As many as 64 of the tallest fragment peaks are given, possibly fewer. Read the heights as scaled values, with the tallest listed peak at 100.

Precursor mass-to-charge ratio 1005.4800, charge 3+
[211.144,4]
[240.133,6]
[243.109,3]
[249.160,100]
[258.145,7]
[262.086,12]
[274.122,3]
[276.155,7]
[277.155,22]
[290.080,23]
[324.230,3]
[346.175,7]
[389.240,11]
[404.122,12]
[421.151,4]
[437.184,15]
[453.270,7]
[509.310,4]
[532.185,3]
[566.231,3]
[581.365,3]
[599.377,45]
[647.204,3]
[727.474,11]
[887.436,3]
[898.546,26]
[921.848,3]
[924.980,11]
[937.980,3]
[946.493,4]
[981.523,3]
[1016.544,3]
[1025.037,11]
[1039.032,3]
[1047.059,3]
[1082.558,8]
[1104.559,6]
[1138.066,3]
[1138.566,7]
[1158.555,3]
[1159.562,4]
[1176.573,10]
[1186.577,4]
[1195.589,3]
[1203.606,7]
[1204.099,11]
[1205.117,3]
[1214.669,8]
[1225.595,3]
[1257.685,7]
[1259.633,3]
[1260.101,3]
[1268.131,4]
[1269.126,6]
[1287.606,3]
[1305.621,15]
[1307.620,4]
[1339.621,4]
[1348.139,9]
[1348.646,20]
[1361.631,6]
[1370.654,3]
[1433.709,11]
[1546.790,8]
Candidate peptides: {"[Carbamyl]-YIC[Carbamidomethyl]ENQDSISSKLKEC[Carbamidomethyl]C[Carbamidomethyl]EKPLLEK": "very strong"}
Theoretical neutral mass: 3013.4195 Da
Error: -0.4 ppm
Intensity explained: 47%
Bonds covered: 16 of 23
From protein: Albumin (ALB, P02768)
Neutral mass: 3013.418 Da
Order taken from the database: Y1-I2, N5-Q6, S10-K12, C17-E18, P20-L21, E23-K24
Assigned peaks:
ion	m/z
y(5)	599.377
y(22)²⁺+i	1348.646
y(10)	1305.621
int C[Carbamidomethyl]EN	404.122
y(17)²⁺	1025.037
y(20)²⁺+i	1204.099
y(3)	389.240
y(6)	727.474
y(15)²⁺	924.980
y(11)	1433.709
y(9)	1176.573
y(22)²⁺	1348.139
y(12)	1546.790
y(18)²⁺	1082.558
int PLLE	453.270
y(2)-H2O	258.145
y(19)-NH3²⁺+i	1138.566
y(2)	276.155
y(20)²⁺	1203.606
b(22)-NH3²⁺	1361.631
y(22)-NH3²⁺	1339.621
y(21)²⁺	1268.131
y(9)-H2O+i	1159.562
y(19)-NH3²⁺	1138.066
y(16)²⁺	981.523
int C[Carbamidomethyl]ENQ	532.185
y(8)	1016.544
y(5)-H2O	581.365
int PLL	324.230
y(9)-H2O	1158.555
y(10)-H2O	1287.606

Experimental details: The sample is from Homo sapiens. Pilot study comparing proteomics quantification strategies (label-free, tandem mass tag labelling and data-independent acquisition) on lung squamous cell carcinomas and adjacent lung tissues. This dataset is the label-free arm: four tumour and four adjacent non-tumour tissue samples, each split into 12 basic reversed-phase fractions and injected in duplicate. Digestion was done with trypsin. Peptides were fragmented with HCD.